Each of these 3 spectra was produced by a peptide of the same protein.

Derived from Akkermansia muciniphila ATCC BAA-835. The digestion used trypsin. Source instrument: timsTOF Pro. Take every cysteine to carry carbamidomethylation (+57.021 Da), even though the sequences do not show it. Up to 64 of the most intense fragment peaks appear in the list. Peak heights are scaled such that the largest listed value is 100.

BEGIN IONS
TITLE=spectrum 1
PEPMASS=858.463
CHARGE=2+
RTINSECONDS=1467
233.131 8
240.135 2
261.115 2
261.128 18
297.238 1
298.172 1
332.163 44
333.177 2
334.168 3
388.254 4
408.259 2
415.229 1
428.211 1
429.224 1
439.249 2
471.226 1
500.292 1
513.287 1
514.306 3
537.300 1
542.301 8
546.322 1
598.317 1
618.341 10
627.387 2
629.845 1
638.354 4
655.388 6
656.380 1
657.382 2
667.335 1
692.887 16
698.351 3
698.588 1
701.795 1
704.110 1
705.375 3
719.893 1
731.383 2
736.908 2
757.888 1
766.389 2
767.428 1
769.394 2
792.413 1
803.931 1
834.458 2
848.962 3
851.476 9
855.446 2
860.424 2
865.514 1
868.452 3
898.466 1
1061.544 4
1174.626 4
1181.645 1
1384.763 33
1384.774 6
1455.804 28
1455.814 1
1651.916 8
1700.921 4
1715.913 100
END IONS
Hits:
- M(ox)IAPIIDQLSTELAGK (0.99)
Labelled peaks:
233.13 → a2
261.13 → b2
332.16 → b3
388.25 → y4
514.31 → a5
542.30 → b5
618.34 → y6
627.39 → a6
655.39 → b6
692.89 → y13++
705.38 → y7
719.89 → y14-NH3++
898.47 → b8
1061.54 → y10
1174.63 → y11
1384.76 → y13
1455.80 → y14
1715.91 → prec

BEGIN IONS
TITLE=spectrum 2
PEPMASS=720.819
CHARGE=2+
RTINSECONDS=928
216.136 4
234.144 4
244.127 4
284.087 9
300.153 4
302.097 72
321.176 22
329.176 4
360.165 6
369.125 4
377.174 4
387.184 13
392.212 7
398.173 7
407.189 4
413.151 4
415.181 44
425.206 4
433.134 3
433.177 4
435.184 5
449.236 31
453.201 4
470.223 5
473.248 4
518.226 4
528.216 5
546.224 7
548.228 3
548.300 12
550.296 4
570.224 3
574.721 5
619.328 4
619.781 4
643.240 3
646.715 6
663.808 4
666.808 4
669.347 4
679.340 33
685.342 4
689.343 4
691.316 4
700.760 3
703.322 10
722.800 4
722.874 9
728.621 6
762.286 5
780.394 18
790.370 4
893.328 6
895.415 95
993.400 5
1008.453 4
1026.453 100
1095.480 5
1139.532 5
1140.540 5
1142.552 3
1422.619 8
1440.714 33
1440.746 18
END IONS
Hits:
- DGEIMDTMVGASSK (0.99)
Labelled peaks:
216.14 → y2-H2O
234.14 → y2
284.09 → b3-H2O
300.15 → internal-GEI
302.10 → b3
321.18 → y3
387.18 → a4
392.21 → y4
415.18 → b4
449.24 → y5
518.23 → a5
528.22 → b5-H2O
546.22 → b5
548.30 → y6
643.24 → b6-H2O
679.34 → y7
762.29 → b7
780.39 → y8
893.33 → b8
895.42 → y9
1008.45 → y10-H2O
1026.45 → y10
1139.53 → y11
1140.54 → y11 isotope

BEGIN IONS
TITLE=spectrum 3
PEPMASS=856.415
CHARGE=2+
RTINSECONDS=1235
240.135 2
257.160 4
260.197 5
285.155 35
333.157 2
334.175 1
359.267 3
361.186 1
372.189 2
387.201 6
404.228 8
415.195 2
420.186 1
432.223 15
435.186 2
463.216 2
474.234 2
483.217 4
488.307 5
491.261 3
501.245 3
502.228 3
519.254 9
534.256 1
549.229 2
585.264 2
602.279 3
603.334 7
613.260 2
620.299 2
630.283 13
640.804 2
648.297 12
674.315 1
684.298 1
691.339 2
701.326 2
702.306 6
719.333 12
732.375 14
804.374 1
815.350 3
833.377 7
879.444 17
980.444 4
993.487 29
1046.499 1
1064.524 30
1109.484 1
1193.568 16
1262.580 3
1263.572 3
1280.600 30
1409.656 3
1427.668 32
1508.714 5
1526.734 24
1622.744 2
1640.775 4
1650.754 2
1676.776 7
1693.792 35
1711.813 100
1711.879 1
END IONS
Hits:
- ANVFSEANFEDEVLK (0.90)
Labelled peaks:
257.16 → a3
260.20 → y2
285.16 → b3
333.16 → internal-ANF
334.18 → internal-VFS
359.27 → y3
361.19 → internal-NVF
404.23 → a4
415.20 → b4-NH3
432.22 → b4
435.19 → internal-FSEA
463.22 → internal-VFSE
488.31 → y4
491.26 → a5
501.25 → b5-H2O
502.23 → b5-NH3
519.25 → b5
603.33 → y5
620.30 → a6
630.28 → b6-H2O
640.80 → y11++
648.30 → b6
691.34 → a7
701.33 → b7-H2O
702.31 → b7-NH3
719.33 → b7
732.38 → y6
833.38 → b8
879.44 → y7
980.44 → b9
993.49 → y8
1064.52 → y9
1109.48 → b10
1193.57 → y10
1262.58 → y11-H2O
1263.57 → y11-NH3
1280.60 → y11
1409.66 → y12-H2O
1427.67 → y12
1508.71 → y13-H2O
1526.73 → y13
1640.78 → y14
1711.81 → prec

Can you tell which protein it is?
Thioredoxin (Amuc_0691, B2UPZ3).

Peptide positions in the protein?
ANVFSEANFEDEVLK (2-16), MIAPIIDQLSTELAGK (35-50), DGEIMDTMVGASSK (81-94).

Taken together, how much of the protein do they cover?
45 of 105 amino acid residues (43%).